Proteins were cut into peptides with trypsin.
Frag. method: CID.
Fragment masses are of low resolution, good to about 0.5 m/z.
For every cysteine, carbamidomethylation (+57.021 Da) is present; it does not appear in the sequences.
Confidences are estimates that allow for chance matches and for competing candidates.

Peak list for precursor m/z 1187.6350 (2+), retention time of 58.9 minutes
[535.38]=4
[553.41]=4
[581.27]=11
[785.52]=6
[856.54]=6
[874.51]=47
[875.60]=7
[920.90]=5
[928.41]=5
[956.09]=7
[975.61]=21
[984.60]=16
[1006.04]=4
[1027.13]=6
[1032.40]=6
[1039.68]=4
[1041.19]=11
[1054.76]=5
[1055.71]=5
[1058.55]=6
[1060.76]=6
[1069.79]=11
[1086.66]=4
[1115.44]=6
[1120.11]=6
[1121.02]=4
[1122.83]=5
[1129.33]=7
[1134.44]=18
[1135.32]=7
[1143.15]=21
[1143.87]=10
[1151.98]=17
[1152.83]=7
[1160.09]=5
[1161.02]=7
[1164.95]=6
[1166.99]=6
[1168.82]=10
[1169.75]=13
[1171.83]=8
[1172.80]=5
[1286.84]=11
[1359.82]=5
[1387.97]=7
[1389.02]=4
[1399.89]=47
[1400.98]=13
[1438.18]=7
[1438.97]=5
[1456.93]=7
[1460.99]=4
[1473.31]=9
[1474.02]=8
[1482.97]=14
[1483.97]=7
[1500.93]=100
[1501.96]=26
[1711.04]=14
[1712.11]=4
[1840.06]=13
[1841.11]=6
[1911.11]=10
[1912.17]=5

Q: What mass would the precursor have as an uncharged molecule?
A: Result 2373.255 Da; calc: (m/z − 1.00728) × 2.

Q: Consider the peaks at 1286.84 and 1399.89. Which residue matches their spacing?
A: The residue matching the gap of 113.05 is leucine or isoleucine (L/I), residue mass 113.08.

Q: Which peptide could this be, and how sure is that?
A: LPLYGQELTRDITPIEAGIGFA
Estimated probability: 99%

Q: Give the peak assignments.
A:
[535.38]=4 y6
[553.41]=4 n/a
[581.27]=11 n/a
[785.52]=6 n/a
[856.54]=6 y9-18
[874.51]=47 y9
[875.60]=7 y9 iso1
[920.90]=5 n/a
[928.41]=5 n/a
[956.09]=7 b17^2
[975.61]=21 y10
[984.60]=16 b18^2
[1006.04]=4 n/a
[1027.13]=6 n/a
[1032.40]=6 n/a
[1039.68]=4 n/a
[1041.19]=11 b19^2
[1054.76]=5 n/a
[1055.71]=5 n/a
[1058.55]=6 n/a
[1060.76]=6 n/a
[1069.79]=11 b20^2
[1086.66]=4 n/a
[1115.44]=6 n/a
[1120.11]=6 n/a
[1121.02]=4 n/a
[1122.83]=5 n/a
[1129.33]=7 n/a
[1134.44]=18 n/a
[1135.32]=7 n/a
[1143.15]=21 b21^2
[1143.87]=10 n/a
[1151.98]=17 n/a
[1152.83]=7 n/a
[1160.09]=5 n/a
[1161.02]=7 n/a
[1164.95]=6 n/a
[1166.99]=6 n/a
[1168.82]=10 n/a
[1169.75]=13 n/a
[1171.83]=8 b10
[1172.80]=5 b10 iso1
[1286.84]=11 b11
[1359.82]=5 y13
[1387.97]=7 n/a
[1389.02]=4 n/a
[1399.89]=47 b12
[1400.98]=13 b12 iso1
[1438.18]=7 n/a
[1438.97]=5 n/a
[1456.93]=7 n/a
[1460.99]=4 y14
[1473.31]=9 n/a
[1474.02]=8 n/a
[1482.97]=14 b13-18
[1483.97]=7 n/a
[1500.93]=100 b13
[1501.96]=26 b13 iso1
[1711.04]=14 b15
[1712.11]=4 b15 iso1
[1840.06]=13 b16
[1841.11]=6 b16 iso1
[1911.11]=10 b17
[1912.17]=5 b17 iso1

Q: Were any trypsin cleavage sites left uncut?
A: 1 altogether: after R10.

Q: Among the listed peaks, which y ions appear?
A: y6, y9, y10, y13 and y14.

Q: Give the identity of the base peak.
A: m/z 1500.93 = b13; the first 13 residues (LPLYGQELTRDIT), charge 1+.